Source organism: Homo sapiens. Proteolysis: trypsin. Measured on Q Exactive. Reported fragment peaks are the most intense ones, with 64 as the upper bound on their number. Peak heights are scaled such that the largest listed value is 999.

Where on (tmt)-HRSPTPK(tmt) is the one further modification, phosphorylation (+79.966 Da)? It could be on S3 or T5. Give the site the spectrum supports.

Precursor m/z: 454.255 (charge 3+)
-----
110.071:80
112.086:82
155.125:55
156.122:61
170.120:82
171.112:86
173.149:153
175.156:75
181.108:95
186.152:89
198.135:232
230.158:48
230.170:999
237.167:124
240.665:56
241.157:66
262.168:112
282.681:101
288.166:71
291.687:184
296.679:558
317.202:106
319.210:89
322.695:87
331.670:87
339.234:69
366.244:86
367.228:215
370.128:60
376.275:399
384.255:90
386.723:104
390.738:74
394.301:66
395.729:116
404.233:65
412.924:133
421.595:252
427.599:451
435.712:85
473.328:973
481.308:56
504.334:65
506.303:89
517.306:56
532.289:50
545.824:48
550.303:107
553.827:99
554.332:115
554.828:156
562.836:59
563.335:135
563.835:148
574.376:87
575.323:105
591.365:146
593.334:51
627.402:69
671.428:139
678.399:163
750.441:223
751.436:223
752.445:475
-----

It is S3, and not T5, that fits y3+ at 574.376 and y4+ at 671.428. Localized to S3: (tmt)-HRS(ph)PTPK(tmt).

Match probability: 99%
Assigned peaks: 110.07 = imm(H); 112.09 = imm(R-NH3); 230.17 = tag ion; 237.17 = y2++; 262.17 = b2++; 296.68 = b3-H3PO4++; 339.23 = a1+; 367.23 = b1+; 376.28 = y1+; 395.73 = b5-H3PO4++; 421.60 = p-H3PO4+++; 435.71 = b5-H2O++; 473.33 = y2+; 506.30 = b2-NH3+; 574.38 = y3+; 671.43 = y4+